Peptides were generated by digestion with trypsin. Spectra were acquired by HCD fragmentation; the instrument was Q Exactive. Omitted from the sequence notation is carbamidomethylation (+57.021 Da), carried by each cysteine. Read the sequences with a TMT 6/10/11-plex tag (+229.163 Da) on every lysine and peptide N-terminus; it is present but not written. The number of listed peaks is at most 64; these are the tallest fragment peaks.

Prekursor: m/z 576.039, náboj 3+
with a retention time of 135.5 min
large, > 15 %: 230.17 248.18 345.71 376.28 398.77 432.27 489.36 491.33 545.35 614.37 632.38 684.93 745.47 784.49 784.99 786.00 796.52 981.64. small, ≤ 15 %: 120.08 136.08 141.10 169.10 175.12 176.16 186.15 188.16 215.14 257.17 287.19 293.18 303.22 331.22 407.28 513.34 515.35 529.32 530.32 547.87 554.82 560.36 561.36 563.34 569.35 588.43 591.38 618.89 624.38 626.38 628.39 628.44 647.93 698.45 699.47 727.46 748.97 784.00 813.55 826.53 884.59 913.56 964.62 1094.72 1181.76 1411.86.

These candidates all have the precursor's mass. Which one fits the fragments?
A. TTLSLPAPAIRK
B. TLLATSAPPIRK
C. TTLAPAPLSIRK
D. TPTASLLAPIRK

Answer: A, TTLSLPAPAIRK. The matched b and y ions number 18 for A, 4 for B, 8 for C and 7 for D.

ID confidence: confident
Ion assignments:
376.28  y1
813.55  y5
407.28  y5²⁺
884.59  y6
981.64  y7
491.33  y7²⁺
1094.72  y8
547.87  y8²⁺
1181.76  y9
591.38  y9²⁺
647.93  y10²⁺
698.45  y11²⁺
331.22  b1
432.27  b2
545.35  b3
632.38  b4
745.47  b5
913.56  b7
515.35  y2-NH3
628.44  y3-NH3
699.47  y4-NH3
796.52  y5-NH3
398.77  y5-NH3²⁺
964.62  y7-NH3
614.37  b4-H2O
727.46  b5-H2O
303.22  a1
141.10  internal PA-CO
169.10  internal PA
215.14  internal TL
230.17  cleaved tag